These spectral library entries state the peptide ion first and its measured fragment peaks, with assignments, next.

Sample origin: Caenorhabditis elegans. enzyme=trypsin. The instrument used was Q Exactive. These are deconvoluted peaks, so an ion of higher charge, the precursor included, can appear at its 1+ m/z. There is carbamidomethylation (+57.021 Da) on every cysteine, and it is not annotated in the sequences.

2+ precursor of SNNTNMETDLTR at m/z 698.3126
	[142.0605,25]
	[152.0565,58]
	[173.0555,5]
	[188.1031,12]
	[202.0822,21] b2
	[216.0980,8]
	[226.0826,7]
	[248.3081,6]
	[276.1646,4] y2
	[283.1409,11]
	[299.1354,9]
	[306.0468,5]
	[306.6757,11]
	[312.0484,9]
	[345.1882,21]
	[386.2099,4]
	[455.7392,10]
	[527.9148,4]
	[559.7858,13]
	[560.2808,42]
	[566.0439,5]
	[612.3448,100]
	[618.3248,6]
	[636.2692,4]
	[734.3682,27] y6
	[865.4025,16] y7
	[887.9487,8]
	[898.4313,7]
	[910.4745,9]
	[979.4482,32] y8
	[1071.3135,4]
	[1080.4998,10] y9
	[1182.5334,10]
	[1194.5374,9] y10
	[1198.5439,11]
	[1480.7009,5]
	[1791.9078,72]
Est. probability: 99%

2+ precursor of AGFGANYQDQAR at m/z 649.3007
	[142.0609,100]
	[147.1107,5]
	[152.0566,60]
	[159.0757,17]
	[169.1338,8]
	[171.1488,77]
	[175.1190,9] y1
	[199.1438,48]
	[207.1130,4]
	[244.1662,9]
	[246.1562,5] y2
	[248.1609,10]
	[249.1601,4]
	[255.1094,5]
	[259.0930,6]
	[303.6389,4]
	[306.0471,7]
	[312.0482,8]
	[328.1855,6]
	[374.2132,8] y3
	[420.2323,15]
	[420.7365,15]
	[469.2154,4]
	[486.2377,6]
	[489.2344,5] y4
	[514.2365,37]
	[516.2844,5]
	[617.2999,15] y5
	[632.2778,71]
	[780.3604,18] y6
	[839.4566,16]
	[840.4655,50]
	[894.4051,30] y7
	[895.4340,10]
	[965.4461,7] y8
	[969.5030,4]
	[992.2644,4]
	[1022.4599,38] y9
	[1097.5189,6]
	[1098.5488,44]
Est. probability: 99%

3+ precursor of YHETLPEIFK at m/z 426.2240
	[147.1129,38] y1
	[159.0921,19]
	[190.1894,11]
	[193.0970,21]
	[215.1399,15] int TL
	[227.1022,75] int PE
	[294.1824,37] y2
	[301.1292,97] b2
	[317.1832,100] y5²⁺
	[340.1864,25] int LPE
	[407.2660,22] y3
	[430.1668,17] b3
	[513.2054,22] b4-H2O
	[531.2181,74] b4
	[536.3073,15] y4
	[567.1810,13]
	[633.3594,85] y5
	[820.8692,18]
	[1155.2877,15]
Est. probability: 99%

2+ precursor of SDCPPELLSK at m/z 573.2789
	[147.1127,5] y1
	[152.0563,7]
	[157.0607,8]
	[167.0815,2]
	[175.0713,6] a2
	[202.0819,3]
	[203.0662,11] b2
	[207.1128,3]
	[213.0691,3]
	[220.0926,9]
	[227.1027,1] int PE
	[230.0957,2]
	[234.1446,7] y2
	[235.1079,1]
	[241.0635,3]
	[254.0765,1]
	[272.0874,4]
	[276.0641,4] int DC
	[324.1557,3] int PPE
	[335.1015,4] a3
	[340.1870,6] int PEL
	[343.7063,4] y6²⁺
	[345.0867,2] b3-H2O
	[347.2288,3] y3
	[363.0968,12] b3
	[409.2437,1]
	[437.2396,5] int PPEL
	[453.2688,1] int PELL
	[460.3138,5] y4
	[522.3294,1]
	[550.3217,7] int PPELL
	[637.3526,2] int PPELLS
	[655.3658,6]
	[686.4074,29] y6
	[765.4477,3] y7-H2O
	[783.4597,100] y7
	[910.4192,2]
	[925.4752,9] y8-H2O
	[943.4854,14] y8
	[997.4447,6]
Est. probability: 99%

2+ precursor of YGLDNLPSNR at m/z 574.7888
	[140.8797,4]
	[147.1128,3]
	[152.0563,44]
	[168.3233,2]
	[170.7666,3]
	[175.1190,6] y1
	[179.0114,3]
	[193.0968,2] a2
	[221.0916,23] b2
	[221.1270,4]
	[233.0900,3]
	[247.6758,3]
	[343.1603,5] int LDN
	[441.6942,3]
	[456.2172,7] y4-NH3
	[473.2460,100] y4
	[586.3323,5] y5
	[700.3736,22] y6
	[815.4003,28] y7
	[882.8345,3]
	[985.5087,19] y9
	[991.4131,3]
Est. probability: 99%

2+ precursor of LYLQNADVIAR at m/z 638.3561
	[152.0567,100]
	[159.0910,6]
	[173.6039,4]
	[175.1185,14] y1
	[196.5130,5]
	[242.1509,6] int LQ
	[248.5540,5]
	[249.1599,85] a2
	[277.1545,56] b2
	[381.1364,5]
	[455.2608,5]
	[458.3070,15] y4
	[524.2451,9]
	[548.0923,5]
	[560.2803,14]
	[573.3358,13] y5
	[644.3754,29] y6
	[758.4139,59] y7
	[764.3550,11]
	[869.4567,9]
	[870.4541,10]
	[886.4730,46] y8
	[999.5558,56] y9
Est. probability: 99%